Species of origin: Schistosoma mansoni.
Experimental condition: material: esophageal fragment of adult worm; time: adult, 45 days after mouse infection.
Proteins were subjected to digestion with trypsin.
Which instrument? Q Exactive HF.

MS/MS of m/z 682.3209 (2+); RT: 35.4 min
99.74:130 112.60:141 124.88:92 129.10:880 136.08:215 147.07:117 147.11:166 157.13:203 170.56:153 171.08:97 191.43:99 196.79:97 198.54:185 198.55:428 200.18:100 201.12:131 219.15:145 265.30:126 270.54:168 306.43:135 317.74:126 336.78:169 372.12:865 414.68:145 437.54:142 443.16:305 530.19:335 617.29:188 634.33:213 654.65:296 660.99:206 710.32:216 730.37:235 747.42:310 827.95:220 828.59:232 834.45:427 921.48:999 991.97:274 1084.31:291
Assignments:
| m/z | ion |
|---|---|
| 129.10 | y(1)-H2O |
| 147.11 | y(1) |
| 372.12 | b(3) |
| 443.16 | b(4) |
| 530.19 | b(5) |
| 634.33 | y(5) |
| 747.42 | y(6) |
| 834.45 | y(7) |
| 921.48 | y(8) |
Peptide call: C[Pyro-carbamidomethyl]EVASSIQAC[Carbamidomethyl]KK
Estimated confidence: 70%
Precursor neutral mass: 1362.627 Da